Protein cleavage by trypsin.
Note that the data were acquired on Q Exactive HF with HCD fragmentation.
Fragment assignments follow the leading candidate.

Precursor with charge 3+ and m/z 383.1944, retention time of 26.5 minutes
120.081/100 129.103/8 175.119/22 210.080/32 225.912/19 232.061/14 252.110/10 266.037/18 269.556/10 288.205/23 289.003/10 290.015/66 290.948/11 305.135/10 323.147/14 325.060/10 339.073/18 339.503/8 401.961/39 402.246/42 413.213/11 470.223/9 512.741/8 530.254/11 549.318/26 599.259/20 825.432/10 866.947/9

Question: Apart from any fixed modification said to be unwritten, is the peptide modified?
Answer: Modifications to report: none.

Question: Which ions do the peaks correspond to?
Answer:
* 175.119 = y1+
* 288.205 = y2+
* 402.246 = y3+
* 549.318 = y4+
* 825.432 = y6+
* 413.213 = y6++
* 323.147 = b3+
* 470.223 = b4+
* 599.259 = b5+
* 530.254 = y8-NH3++
* 305.135 = b3-H2O+
* 252.110 = internal-NH
* 120.081 = Imm-F

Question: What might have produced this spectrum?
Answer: ANHFEFNIR - confident

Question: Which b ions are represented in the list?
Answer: b3, b4 and b5.

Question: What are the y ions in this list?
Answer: y1, y2, y3, y4 and y6.

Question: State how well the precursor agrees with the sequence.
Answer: Using the theoretical m/z of 383.1930, one obtains an error of +3.8 ppm.